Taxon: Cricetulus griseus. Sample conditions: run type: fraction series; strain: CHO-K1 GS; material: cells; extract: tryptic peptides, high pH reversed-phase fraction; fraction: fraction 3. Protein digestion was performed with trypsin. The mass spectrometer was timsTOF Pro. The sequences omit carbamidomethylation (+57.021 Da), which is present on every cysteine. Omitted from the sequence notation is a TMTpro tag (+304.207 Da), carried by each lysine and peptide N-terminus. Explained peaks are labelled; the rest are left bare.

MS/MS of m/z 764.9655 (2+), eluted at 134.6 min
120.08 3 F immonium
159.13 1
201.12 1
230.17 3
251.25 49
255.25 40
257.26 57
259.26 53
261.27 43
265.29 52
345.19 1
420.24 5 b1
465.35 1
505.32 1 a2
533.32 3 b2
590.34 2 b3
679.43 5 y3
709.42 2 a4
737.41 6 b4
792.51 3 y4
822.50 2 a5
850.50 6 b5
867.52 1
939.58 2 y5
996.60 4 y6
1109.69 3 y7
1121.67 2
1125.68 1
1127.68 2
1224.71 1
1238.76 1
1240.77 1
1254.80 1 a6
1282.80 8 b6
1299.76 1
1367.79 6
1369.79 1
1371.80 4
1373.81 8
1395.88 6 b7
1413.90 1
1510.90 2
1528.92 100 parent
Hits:
  DIGFIKLD - strong, 90%
Mods: only the fixed ones | Molecular formula: C59[13C]14H119N11[15N]4O19 | Monoisotopic mass: 1527.9158 Da | Explained intensity: 33% | Backbone bonds with an ion: 7 of 7